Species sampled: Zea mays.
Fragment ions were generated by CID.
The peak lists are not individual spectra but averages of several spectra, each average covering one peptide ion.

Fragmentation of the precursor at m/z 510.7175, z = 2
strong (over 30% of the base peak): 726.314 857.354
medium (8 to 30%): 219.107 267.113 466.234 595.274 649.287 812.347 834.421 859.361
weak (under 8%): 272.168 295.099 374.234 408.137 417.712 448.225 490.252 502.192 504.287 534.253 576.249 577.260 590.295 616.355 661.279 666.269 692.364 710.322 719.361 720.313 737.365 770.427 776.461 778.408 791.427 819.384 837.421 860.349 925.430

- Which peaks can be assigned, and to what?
  466.234 = y4, 595.274 = y5, 726.314 = y6, 857.354 = y7, 448.225 = y4-H2O, 577.260 = y5-H2O, 408.137 = b3-H2O, 267.113 = a2, 502.192 = prec-NH3++

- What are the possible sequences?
  * YMMEFGSR [0.99]

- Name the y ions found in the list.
  y4, y5, y6 and y7.